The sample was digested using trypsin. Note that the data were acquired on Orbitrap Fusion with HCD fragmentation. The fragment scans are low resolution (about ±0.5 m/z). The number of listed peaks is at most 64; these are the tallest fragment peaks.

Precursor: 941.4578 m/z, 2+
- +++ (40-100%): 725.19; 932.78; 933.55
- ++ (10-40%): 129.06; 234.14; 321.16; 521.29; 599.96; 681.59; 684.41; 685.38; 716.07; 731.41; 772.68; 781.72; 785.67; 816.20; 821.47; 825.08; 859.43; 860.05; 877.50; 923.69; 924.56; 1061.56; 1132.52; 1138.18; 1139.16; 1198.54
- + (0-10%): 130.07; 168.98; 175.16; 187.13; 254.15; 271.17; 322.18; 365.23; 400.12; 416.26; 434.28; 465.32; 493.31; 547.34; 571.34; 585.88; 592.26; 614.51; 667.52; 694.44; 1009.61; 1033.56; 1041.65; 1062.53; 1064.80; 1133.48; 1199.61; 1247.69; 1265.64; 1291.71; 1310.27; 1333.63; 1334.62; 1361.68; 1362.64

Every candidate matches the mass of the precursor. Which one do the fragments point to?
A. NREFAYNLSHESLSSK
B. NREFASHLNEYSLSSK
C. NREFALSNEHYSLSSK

NREFALSNEHYSLSSK, choice C. In terms of matched b and y ions, the counts are 12 for A, 15 for B and 20 for C.

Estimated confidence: almost certain, 99%
Assignments:
- p-H2O++, 932.78
- b12++, 725.19
- b10++, 599.96
- y5+, 521.29
- b14++, 825.08
- y3+, 321.16
- b9+, 1061.56
- y6+, 684.41
- b11++, 681.59
- y2+, 234.14
- b6+, 731.41
- b10+, 1198.54
- y7+, 821.47
- y1-H2O+, 129.06
- y6+ 13C, 685.38
- y4+, 434.28
- b11+, 1361.68
- b9+ 13C, 1062.53
- b10+ 13C, 1199.61
- a9+, 1033.56
- b2+, 271.17
- b3+, 400.12
- a11+, 1333.63
- b4+, 547.34
- y4-H2O+, 416.26
- y11-NH3+, 1247.69
- b2-NH3+, 254.15